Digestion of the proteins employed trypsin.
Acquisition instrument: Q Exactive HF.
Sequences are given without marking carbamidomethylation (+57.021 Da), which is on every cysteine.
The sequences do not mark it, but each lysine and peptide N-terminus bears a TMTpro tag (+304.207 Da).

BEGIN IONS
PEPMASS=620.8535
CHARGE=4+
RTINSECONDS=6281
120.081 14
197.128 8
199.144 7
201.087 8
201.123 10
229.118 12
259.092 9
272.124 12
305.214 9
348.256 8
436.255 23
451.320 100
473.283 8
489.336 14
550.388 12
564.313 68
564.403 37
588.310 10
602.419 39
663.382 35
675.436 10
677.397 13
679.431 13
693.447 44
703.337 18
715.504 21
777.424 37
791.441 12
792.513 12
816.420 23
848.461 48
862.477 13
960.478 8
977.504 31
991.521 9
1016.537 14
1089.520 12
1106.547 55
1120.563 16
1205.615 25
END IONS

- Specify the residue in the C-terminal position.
  K, lysine.

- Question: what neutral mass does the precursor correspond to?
  It is 2479.385 Da, since (m/z − 1.00728) × 4 gives that value.

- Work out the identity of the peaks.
  451.320,y1 +K
564.403,y2 +I
693.447,y3 +E
792.513,y4 +V
436.255,b1 +M
564.313,b2 +Q
663.382,b3 +V
777.424,b4 +N
848.461,b5 +A
977.504,b6 +E
1106.547,b7 +E
1205.615,b8 +V
675.436,y3-H2O
960.478,b6-NH3
1089.520,b7-NH3
199.144,VV internal
201.087,AE internal
201.123,EV-CO internal
229.118,EV internal
259.092,EE internal
272.124,VGD internal
305.214,intact tag

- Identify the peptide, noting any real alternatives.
    MQVNAEEVVVGDLVEIK - confident, 99%
Apparently also in the isolation window: IALLQSLLDDANLR, 3+, precursor 620.37. Ions: y4 473.283, b2 489.336, y5 588.310, b3 602.419, y6 703.337, b4 715.504, y7 816.420, y9 1016.537